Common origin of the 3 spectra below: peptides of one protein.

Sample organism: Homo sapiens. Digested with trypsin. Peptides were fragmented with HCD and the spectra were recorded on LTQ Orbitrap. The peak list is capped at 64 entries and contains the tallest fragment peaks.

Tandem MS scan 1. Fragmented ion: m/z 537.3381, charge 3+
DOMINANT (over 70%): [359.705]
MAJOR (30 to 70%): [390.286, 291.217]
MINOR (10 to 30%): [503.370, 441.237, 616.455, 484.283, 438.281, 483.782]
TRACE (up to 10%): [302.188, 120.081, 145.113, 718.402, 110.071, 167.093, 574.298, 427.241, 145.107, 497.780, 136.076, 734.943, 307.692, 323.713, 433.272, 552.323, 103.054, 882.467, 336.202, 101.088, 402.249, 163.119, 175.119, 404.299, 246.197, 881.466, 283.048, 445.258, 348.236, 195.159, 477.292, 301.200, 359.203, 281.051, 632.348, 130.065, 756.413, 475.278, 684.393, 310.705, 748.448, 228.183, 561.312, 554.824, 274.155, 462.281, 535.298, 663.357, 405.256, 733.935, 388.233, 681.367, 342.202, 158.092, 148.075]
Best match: (itraq4)-EK(itraq4)GDYILIVK(itraq4) (0.99)
Identified fragments: 359.705 -> b4^2, 390.286 -> y2, 291.217 -> y1, 503.370 -> y3, 441.237 -> b5^2, 616.455 -> y4, 302.188 -> b3^2, 718.402 -> b4, 497.780 -> b6^2, 136.076 -> imm. Y, 881.466 -> b5, 445.258 -> internal K(itraq4)GD, 274.155 -> b1

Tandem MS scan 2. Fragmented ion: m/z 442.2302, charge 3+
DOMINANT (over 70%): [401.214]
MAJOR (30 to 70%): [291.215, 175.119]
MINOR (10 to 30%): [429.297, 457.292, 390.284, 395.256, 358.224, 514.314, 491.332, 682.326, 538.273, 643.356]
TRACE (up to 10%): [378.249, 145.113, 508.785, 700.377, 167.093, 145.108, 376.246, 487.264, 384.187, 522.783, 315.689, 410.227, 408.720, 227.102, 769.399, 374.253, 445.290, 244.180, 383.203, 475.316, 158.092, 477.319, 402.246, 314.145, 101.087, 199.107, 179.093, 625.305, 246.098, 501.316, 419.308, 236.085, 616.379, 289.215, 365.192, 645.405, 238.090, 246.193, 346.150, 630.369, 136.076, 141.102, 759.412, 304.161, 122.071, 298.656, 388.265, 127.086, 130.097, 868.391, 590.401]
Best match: (itraq4)-VNVGEGSHPER (0.99)
Identified fragments: 401.214 -> y3, 175.119 -> y1, 429.297 -> a3, 457.292 -> b3, 358.224 -> b2, 514.314 -> b4, 682.326 -> y6, 538.273 -> y4, 643.356 -> b5, 700.377 -> b6, 145.108 -> intact tag, 384.187 -> y3-NH3, 227.102 -> internal PE, 769.399 -> b7-H2O, 244.180 -> b1, 383.203 -> y3-H2O, 158.092 -> y1-NH3, 199.107 -> internal PE-CO, 625.305 -> y5, 304.161 -> y2, 868.391 -> y8

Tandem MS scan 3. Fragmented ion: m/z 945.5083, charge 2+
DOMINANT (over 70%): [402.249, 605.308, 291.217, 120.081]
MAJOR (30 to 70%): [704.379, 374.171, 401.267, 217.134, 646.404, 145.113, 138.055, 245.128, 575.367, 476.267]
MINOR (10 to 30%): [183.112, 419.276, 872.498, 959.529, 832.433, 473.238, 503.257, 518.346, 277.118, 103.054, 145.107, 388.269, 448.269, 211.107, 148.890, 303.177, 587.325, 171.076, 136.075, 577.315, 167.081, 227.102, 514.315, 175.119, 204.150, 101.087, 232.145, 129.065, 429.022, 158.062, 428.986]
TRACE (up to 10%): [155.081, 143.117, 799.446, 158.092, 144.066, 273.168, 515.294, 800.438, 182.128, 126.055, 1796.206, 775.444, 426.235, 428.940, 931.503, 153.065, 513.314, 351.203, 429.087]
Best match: (itraq4)-SPFEVQVSPEAGVQK(itraq4) (0.99)
Identified fragments: 402.249 -> y2-NH3, 605.308 -> b4, 291.217 -> y1, 120.081 -> imm. F, 704.379 -> b5, 374.171 -> internal PFE, 401.267 -> y2-H2O, 217.134 -> internal PF-CO, 646.404 -> y5, 245.128 -> internal PF, 575.367 -> y4, 476.267 -> b3, 419.276 -> y2, 872.498 -> y7, 959.529 -> y8, 832.433 -> b6, 518.346 -> y3, 277.118 -> internal FE, 448.269 -> a3, 577.315 -> a4, 227.102 -> internal PE, 204.150 -> a1, 232.145 -> b1, 129.065 -> internal AG, 775.444 -> y6, 931.503 -> b7

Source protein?
Filamin-C (FLNC, Q14315).